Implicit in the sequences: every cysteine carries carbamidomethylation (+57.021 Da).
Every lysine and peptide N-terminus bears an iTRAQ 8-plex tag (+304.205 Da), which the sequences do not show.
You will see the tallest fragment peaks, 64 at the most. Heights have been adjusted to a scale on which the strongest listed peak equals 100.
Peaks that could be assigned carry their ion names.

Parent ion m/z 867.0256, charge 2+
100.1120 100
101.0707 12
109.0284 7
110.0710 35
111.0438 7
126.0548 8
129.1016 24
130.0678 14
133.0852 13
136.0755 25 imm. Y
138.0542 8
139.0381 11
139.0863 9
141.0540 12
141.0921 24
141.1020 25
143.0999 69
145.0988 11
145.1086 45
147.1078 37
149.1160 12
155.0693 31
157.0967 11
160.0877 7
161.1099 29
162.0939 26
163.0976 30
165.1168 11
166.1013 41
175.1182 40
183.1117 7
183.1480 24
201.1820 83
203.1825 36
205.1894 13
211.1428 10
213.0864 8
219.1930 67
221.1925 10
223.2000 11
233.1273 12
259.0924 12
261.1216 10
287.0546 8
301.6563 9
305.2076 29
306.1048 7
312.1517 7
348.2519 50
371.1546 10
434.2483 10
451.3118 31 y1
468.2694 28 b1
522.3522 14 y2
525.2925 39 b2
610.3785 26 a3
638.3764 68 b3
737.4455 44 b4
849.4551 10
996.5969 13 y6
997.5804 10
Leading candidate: YGLVPYLTAK (99%)
Precursor error: -1.0 ppm
Intensity explained: 20%
Bond coverage: 6 of 9
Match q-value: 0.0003
Precursor neutral mass: 1732.037 Da
Stretches of unproven order: P5-T8

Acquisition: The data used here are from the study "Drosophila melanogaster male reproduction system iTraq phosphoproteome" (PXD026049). The sample is from Drosophila melanogaster. Digested with trypsin. MS/MS on Q Exactive HF, fragmentation by HCD.